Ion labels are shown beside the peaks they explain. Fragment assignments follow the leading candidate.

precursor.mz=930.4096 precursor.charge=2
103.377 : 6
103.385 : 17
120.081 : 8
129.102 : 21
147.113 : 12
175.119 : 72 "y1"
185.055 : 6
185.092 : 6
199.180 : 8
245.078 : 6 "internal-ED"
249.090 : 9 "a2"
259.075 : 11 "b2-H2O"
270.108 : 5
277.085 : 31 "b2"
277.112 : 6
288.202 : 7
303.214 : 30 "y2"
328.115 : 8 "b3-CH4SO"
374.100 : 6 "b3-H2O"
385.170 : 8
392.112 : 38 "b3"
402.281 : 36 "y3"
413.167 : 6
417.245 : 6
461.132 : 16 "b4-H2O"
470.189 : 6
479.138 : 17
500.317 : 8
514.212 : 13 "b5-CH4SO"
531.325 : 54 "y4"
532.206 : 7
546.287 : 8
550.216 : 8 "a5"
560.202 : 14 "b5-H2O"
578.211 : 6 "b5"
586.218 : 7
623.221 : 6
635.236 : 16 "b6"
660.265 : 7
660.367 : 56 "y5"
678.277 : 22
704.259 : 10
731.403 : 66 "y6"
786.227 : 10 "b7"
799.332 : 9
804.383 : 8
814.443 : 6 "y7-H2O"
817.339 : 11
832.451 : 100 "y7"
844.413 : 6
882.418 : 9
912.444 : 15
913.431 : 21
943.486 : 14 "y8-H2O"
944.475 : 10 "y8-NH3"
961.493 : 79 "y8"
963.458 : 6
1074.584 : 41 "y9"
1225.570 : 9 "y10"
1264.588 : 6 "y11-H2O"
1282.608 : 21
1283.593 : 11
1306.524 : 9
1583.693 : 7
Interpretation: M[Oxidation]EDSVGC[Trioxidation]LETAEEVKR
Assignment confidence: high, 90%
Formula: C72H122N20O33S2 | Calculated monoisotopic mass: 1858.7925 Da | Error: +6.5 ppm | Bonds covered: 13 of 15 | From protein: Myosin-9 (MYH9, P35579) | Protein positions: 1373-1388 | Precursor neutral mass: 1858.805 Da | Residues whose order the peaks leave open: M1-E2, S4-V5

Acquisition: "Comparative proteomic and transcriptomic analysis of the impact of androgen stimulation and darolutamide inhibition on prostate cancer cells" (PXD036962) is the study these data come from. Species: Homo sapiens. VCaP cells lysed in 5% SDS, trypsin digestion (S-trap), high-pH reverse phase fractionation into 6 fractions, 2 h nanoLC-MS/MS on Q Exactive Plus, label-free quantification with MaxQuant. The sample: strain: VCaP; material: prostate cancer cell line. enzyme=trypsin. Instrument: Q Exactive Plus, HCD.